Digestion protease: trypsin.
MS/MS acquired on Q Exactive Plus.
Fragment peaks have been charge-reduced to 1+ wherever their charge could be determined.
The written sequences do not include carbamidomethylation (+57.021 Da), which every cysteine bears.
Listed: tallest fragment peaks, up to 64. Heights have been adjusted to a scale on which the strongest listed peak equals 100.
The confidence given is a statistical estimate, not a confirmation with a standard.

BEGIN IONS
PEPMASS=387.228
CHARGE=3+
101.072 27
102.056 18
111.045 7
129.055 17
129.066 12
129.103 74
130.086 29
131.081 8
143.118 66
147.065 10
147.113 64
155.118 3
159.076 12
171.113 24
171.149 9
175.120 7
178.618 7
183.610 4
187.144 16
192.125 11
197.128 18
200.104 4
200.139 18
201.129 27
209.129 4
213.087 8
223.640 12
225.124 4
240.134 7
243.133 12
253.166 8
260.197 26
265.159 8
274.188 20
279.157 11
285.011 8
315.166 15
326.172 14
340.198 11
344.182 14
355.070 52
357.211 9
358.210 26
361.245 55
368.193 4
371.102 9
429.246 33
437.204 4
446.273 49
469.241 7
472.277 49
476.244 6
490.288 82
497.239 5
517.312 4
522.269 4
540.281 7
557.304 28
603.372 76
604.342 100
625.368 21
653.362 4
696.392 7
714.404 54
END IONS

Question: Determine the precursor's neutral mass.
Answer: Using (m/z − 1.00728) × 3, the mass is 1158.662 Da.

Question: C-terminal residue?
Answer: That is lysine (K).

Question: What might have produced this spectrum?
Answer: AKASAQLETIK
Confidence: almost certain, 99%

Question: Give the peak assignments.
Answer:
101.07 immonium Q
102.06 immonium E
129.10 y(1)-18
130.09 y(1)-17
131.08 AS-28 internal
147.11 y(1)
159.08 AS internal
200.10 AQ internal
200.14 b(2)
225.12 LE-18 internal
243.13 LE internal
253.17 b(3)-18
260.20 y(2)
279.16 b(6)^2
326.17 LET-18 internal
340.20 b(4)-18
344.18 LET internal
357.21 y(6)-18^2
358.21 b(4)
361.25 y(3)
429.25 b(5)
472.28 y(4)-18
490.29 y(4)
540.28 b(6)-17
557.30 b(6)
603.37 y(5)
653.36 b(7)-17
714.40 y(6)-17

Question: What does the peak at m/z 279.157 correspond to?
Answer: It is b(6)^2 at m/z 279.157: the first 6 residues (AKASAQ), charge 2+.